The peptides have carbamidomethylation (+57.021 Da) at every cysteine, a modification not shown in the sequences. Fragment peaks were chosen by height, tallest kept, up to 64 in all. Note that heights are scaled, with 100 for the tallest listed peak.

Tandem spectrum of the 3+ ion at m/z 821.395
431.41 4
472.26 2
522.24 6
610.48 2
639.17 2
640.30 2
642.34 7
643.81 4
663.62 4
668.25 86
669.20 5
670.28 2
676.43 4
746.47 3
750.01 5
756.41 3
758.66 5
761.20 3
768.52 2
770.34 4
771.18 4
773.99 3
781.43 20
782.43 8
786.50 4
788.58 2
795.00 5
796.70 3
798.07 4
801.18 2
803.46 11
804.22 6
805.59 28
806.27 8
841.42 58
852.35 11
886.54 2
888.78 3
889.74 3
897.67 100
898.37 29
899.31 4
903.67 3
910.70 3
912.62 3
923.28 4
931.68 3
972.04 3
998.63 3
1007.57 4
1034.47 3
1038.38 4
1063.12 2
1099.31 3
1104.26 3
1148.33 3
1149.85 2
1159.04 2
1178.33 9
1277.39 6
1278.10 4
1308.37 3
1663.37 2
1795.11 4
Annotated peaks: [(897.67, "b16^2"), (668.25, "y6"), (841.42, "b15^2"), (805.59, "b14^2"), (781.43, "y7"), (852.35, "y8"), (1178.33, "b10"), (782.43, "y7 isotope"), (642.34, "b6"), (1277.39, "b11"), (669.20, "y6 isotope"), (923.28, "y9"), (1038.38, "y10"), (770.34, "b13^2"), (756.41, "b7"), (773.99, "y14^2"), (639.17, "b11^2")]
Matches:
1. VGTVWVNCFDVFDAAIPFGGYK	almost certain
Modified residues: only the fixed ones
Calculated monoisotopic mass: 2461.1777 Da
Share of listed intensity explained: 65%
Cleavages seen: 10 of 21
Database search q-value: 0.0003
Source protein: Aldehyde dehydrogenase ALDH2b (Os06g0270900, A3BAJ7)
Protein's organism: Oryza sativa
Observed mass: 2461.163 Da
Stretches of unproven order: V1-V6, F9-D10, P17-K22

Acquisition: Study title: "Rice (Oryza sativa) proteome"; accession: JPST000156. Taxonomy: Oryza sativa. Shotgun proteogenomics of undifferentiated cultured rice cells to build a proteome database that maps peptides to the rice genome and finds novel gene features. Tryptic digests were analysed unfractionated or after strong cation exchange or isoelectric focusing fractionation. Experimental condition: material: undifferentiated cultured cells; extract: tryptic digest; fraction: IEF fraction 1. Protease for the digest: trypsin. The instrument used was LTQ Orbitrap. Low-resolution MS/MS; allow 0.5 m/z on fragment masses.